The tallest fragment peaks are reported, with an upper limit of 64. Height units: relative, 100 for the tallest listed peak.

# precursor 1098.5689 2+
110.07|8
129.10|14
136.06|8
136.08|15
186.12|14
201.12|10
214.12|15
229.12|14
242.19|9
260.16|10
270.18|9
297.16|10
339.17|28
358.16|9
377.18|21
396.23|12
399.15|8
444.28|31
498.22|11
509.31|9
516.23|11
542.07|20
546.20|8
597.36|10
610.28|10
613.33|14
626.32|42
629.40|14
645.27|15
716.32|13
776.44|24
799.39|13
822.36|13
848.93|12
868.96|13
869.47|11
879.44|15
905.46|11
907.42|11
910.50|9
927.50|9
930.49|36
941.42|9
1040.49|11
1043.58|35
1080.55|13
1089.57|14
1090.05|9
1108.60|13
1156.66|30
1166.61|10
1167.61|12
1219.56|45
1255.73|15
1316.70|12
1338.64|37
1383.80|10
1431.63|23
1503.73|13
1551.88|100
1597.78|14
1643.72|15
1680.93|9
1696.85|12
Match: VEESAEPAQVILGEDGKPLSK
Est. probability: 99%
Formula: C95H158N24O35
Theoretical neutral mass: 2195.1321 Da
Matched intensity: 43%
Bonds covered: 11 of 20
Protein match: Aspartate--tRNA ligase, cytoplasmic (DPS1, P04802)
Position in protein: 11-31
Taxon: Saccharomyces cerevisiae
Assignments:
y4+	444.28
y6+	629.40
y9+	930.49
y10+	1043.58
y11+	1156.66
y12+	1255.73
y13+	1383.80
y15+	1551.88
y15++	776.44
y16+	1680.93
b2+	229.12
b3+	358.16
b5+	516.23
b6+	645.27
b9+	941.42
b10+	1040.49
y1-H2O+	129.10
b5-H2O+	498.22
a2+	201.12
p-H2O++	1089.57
internal PAQ	297.16
internal PAQV	396.23
internal PAQVI	509.31

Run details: The sample comes from Saccharomyces cerevisiae. Conditions of this sample: material: affinity-purified protein complexes from cell lysate; medium: YPD rich medium; time: grown to OD600 1.0; extract: anti-FLAG or IgG bead affinity purification, on-bead trypsin digest. Protease used: trypsin. Instrument: Q Exactive HF (fragmentation by HCD).